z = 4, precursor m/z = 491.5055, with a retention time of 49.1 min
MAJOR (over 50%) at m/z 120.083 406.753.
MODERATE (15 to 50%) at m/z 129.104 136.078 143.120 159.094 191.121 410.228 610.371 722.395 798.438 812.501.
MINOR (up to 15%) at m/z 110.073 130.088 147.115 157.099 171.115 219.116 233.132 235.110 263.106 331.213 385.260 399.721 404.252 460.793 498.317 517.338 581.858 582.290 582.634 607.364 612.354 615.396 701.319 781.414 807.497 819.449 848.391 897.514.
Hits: {"AFDNEKVDFVWNHTIK": "90%"}
Chemical formula: C91H131N23O26; Theoretical neutral mass: 1961.9636 Da; Matched intensity: 47%; Cleavages seen: 5 of 15; Protein match: Thioredoxin reductase (trxB, A0A1D2LGG2); Organism: Brochothrix thermosphacta; Neutral mass: 1961.993 Da
Explained peaks: 147.115 y1, 612.354 y5, 798.438 y6, 399.721 y6++, 897.514 y7, 219.116 b2, 129.104 y1-H2O, 130.088 y1-NH3, 781.414 y6-NH3, 191.121 a2, 235.110 FD-CO internal, 263.106 FD internal, 110.073 immonium H, 120.083 immonium F, 159.094 immonium W

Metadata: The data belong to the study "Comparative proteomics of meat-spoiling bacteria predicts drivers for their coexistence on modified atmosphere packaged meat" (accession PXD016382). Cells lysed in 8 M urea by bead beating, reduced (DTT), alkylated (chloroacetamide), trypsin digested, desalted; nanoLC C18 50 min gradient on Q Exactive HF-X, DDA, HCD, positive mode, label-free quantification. Sample details: material: bacterial cells; medium: meat simulation medium; time: exponential growth phase. Protease used: trypsin. The measurements used Q Exactive HF-X as the mass spectrometer and HCD for fragmentation.